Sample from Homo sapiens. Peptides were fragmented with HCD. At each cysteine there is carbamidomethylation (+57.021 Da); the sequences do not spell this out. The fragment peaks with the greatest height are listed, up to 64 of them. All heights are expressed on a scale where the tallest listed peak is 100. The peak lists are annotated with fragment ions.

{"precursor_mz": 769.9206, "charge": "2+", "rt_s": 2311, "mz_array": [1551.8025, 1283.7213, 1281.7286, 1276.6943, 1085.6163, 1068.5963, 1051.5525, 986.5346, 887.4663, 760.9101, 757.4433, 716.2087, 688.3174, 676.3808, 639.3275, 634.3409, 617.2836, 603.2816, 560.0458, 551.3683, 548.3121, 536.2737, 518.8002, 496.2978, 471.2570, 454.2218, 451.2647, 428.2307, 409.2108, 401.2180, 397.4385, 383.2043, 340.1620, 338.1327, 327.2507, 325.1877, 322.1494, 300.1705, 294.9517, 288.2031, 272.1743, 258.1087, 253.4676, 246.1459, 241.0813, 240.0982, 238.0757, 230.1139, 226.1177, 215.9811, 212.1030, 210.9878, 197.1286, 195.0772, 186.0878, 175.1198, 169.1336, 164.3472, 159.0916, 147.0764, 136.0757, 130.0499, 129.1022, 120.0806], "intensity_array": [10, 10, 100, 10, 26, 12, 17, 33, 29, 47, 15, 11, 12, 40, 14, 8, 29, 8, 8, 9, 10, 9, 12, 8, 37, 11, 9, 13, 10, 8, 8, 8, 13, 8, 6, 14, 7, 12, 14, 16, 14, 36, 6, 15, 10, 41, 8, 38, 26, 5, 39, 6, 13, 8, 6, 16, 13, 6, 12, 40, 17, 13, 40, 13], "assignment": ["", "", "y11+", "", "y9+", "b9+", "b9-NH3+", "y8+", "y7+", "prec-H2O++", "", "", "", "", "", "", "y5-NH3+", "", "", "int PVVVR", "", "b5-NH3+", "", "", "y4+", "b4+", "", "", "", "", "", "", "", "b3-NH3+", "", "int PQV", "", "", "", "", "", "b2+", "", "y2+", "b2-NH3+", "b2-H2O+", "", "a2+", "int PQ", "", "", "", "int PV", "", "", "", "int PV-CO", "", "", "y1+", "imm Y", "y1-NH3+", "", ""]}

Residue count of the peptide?
It has 13 residues.

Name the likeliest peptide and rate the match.
1. QEPVVVRPYPQVQ, 0.99

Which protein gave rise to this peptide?
Histone deacetylase complex subunit SAP130 (SAP130, Q9H0E3), residues 93 to 105.

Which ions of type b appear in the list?
b2, b4 and b9.

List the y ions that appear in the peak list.
y1, y2, y4, y7, y8, y9 and y11.

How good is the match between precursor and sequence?
The theoretical value, m/z 769.9199, yields a relative error of +0.9 ppm.